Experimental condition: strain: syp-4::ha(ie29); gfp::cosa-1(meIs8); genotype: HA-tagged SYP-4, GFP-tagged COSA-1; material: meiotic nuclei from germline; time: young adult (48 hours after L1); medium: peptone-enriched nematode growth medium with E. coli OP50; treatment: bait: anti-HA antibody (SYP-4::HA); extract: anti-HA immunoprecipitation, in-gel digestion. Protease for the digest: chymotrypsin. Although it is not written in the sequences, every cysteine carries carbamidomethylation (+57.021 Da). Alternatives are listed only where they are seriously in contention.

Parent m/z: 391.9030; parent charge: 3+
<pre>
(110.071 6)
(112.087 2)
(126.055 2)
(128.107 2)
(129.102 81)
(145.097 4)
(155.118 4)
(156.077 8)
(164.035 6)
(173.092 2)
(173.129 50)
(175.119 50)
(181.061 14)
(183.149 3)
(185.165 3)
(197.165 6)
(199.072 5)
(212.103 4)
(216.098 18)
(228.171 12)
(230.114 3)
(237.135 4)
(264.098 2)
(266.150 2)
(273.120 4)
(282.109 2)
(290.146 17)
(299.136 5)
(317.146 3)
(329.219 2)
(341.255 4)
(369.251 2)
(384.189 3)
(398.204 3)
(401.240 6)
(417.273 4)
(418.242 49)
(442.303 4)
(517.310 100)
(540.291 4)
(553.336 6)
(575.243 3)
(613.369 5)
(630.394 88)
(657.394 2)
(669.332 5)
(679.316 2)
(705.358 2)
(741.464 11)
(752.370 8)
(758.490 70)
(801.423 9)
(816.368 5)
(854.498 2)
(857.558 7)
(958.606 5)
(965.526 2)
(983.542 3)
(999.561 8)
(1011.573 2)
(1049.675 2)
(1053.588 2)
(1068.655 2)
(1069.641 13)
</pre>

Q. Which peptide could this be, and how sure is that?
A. SQTVKIVKDR
Confidence: 99%
Other possibilities: n/a

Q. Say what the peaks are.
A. 175.119: y1+, 290.146: y2+, 418.242: y3+, 517.310: y4+, 630.394: y5+, 758.490: y6+, 857.558: y7+, 958.606: y8+, 216.098: b2+, 317.146: b3+, 657.394: b6+, 273.120: y2-NH3+, 613.369: y5-NH3+, 741.464: y6-NH3+, 1068.655: y9-H2O+, 1069.641: y9-NH3+, 199.072: b2-NH3+, 299.136: b3-H2O+, 398.204: b4-H2O+, 212.103: QT-H2O internal, 228.171: VK internal, 230.114: QT internal, 329.219: TVK internal, 341.255: VKI internal, 442.303: TVKI internal, 112.087: R-NH3 immonium

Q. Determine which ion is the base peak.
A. m/z 517.310 is assigned as y4+, that is, the last 4 residues (VKDR), charge 1+.

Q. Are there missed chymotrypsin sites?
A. The peptide contains none.

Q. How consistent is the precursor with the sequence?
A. The error is -0.5 ppm relative to the theoretical m/z of 391.9032.

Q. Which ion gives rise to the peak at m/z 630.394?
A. That peak, m/z 630.394, is y5+: the last 5 residues (IVKDR), charge 1+.